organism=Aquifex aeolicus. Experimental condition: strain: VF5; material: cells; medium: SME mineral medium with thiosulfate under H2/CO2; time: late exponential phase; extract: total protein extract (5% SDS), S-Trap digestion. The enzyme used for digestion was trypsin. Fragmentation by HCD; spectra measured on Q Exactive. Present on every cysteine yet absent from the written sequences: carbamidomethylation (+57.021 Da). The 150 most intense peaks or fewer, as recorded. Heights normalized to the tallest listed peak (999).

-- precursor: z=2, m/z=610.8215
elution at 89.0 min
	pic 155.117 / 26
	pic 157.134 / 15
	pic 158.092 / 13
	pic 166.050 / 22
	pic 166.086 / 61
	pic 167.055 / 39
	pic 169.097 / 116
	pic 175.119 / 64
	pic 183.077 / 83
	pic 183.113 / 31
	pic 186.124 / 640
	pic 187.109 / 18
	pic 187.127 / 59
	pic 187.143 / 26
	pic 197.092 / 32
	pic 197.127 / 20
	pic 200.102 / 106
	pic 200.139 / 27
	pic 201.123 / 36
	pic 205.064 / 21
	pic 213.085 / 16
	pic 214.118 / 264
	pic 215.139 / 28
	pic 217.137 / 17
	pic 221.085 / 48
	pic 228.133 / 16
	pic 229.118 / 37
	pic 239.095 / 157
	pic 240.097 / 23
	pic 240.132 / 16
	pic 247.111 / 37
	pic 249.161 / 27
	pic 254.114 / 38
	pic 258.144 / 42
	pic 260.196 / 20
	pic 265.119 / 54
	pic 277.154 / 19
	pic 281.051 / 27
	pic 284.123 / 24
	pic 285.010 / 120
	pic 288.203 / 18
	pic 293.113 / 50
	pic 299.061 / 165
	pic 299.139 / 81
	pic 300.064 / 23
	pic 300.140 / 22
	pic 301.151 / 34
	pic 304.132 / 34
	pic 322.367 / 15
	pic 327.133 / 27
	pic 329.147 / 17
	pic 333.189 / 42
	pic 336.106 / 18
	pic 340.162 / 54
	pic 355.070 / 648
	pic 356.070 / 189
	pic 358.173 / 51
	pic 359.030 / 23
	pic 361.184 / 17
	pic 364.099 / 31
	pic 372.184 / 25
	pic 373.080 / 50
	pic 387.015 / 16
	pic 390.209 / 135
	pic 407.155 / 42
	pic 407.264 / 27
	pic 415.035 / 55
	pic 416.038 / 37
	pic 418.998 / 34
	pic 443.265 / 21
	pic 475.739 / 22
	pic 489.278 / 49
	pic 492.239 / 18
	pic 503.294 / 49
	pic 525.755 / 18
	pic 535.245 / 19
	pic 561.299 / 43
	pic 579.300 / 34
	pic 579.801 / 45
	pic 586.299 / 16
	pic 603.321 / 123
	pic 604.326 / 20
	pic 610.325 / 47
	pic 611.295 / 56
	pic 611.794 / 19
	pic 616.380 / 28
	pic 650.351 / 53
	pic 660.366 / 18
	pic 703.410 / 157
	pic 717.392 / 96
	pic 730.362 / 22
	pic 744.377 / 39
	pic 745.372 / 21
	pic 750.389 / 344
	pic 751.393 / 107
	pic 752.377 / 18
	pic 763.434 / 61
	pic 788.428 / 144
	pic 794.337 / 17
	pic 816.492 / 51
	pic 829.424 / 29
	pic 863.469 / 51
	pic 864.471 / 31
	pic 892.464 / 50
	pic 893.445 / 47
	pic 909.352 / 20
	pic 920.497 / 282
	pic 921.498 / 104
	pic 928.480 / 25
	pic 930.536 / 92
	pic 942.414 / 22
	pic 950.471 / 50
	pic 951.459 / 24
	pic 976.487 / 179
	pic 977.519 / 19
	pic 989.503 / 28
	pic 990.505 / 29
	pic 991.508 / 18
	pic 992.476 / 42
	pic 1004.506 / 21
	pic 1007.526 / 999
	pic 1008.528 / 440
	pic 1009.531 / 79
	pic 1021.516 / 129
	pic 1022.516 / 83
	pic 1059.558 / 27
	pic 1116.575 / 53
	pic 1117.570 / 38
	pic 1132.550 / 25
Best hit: NVSGIFNVGTGR
Match confidence: almost certain, 99%
Chemical formula: C52H85N17O17 | Calculated monoisotopic mass: 1219.6309 Da | Precursor mass error: -2.0 ppm | Cleavages seen: 10 of 11 | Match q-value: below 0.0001 | Protein: ADP-L-glycero-D-manno-heptose-6-epimerase (rfaD, O66675) | Location: 228-239 | Residues the ladder does not order: N1-V2
Assignments: 175.119 = y1 | 333.189 = y3 | 390.209 = y4 | 489.278 = y5 | 603.321 = y6 | 750.389 = y7 | 863.469 = y8 | 920.497 = y9 | 1007.526 = y10 | 214.118 = b2 | 301.151 = b3 | 358.173 = b4 | 989.503 = b10 | 158.092 = y1-NH3 | 586.299 = y6-NH3 | 990.505 = y10-NH3 | 197.092 = b2-NH3 | 284.123 = b3-NH3 | 340.162 = b4-H2O | 186.124 = a2 | 169.097 = VS-H2O internal | 187.109 = VS internal | 240.132 = SGI-H2O internal | 258.144 = SGI internal | 361.184 = FNV internal | 187.127 = a2 M+1 | 604.326 = y6 M+1 | 751.393 = y7 M+1 | 864.471 = y8 M+1 | 921.498 = y9 M+1 | 991.508 = y10-NH3 M+1 | 1008.528 = y10 M+1 | 1009.531 = y10 M+2
Apparently also in the isolation window: VM(+15.99)GMAGVLDSAR, charge 2, m/z 611.80; its peaks: 247.111 = b2 | 304.132 = b3 | 561.299 = y5 | 660.366 = y6 | 717.392 = y7 | 788.428 = y8 | 976.487 = y10